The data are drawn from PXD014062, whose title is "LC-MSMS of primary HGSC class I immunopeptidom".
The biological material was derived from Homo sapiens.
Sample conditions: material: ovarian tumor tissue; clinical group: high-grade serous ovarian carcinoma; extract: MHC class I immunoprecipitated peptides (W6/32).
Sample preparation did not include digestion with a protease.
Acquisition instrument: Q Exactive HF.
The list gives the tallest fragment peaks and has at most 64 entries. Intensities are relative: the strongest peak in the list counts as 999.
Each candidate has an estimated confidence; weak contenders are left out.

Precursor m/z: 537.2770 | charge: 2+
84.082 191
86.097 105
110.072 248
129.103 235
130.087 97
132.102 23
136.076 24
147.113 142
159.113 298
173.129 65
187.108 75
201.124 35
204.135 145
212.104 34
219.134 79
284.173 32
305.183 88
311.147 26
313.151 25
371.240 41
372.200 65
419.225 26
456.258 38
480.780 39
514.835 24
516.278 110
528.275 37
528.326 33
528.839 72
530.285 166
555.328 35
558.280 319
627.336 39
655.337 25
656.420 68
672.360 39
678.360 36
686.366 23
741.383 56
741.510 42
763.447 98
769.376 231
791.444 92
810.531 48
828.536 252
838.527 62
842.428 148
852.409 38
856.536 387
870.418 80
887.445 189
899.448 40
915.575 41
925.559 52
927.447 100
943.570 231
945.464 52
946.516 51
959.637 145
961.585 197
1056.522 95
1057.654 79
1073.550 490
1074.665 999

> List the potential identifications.
RTNWPNTGK (almost certain, 99%)

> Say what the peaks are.
84.082 (imm(K-NH3)) | 129.103 (y1-H2O) | 130.087 (y1-NH3) | 147.113 (y1) | 187.108 (y2-NH3) | 204.135 (y2) | 305.183 (y3) | 313.151 (PNT internal) | 372.200 (b3) | 419.225 (y4) | 516.278 (y5) | 528.275 (parent-H2O²⁺) | 530.285 (a4) | 558.280 (b4) | 627.336 (a5) | 655.337 (b5) | 741.383 (a6) | 769.376 (b6) | 842.428 (a7) | 852.409 (b7-H2O) | 870.418 (b7) | 899.448 (a8) | 927.447 (b8) | 1073.550 (parent)
Probably co-isolated: DRKKKSISL [z=2] - 132.102 (y1) | 219.134 (y2) | 528.326 (b4) | 656.420 (b5) | 856.536 (b7) | 943.570 (b8) | 959.637 (y8)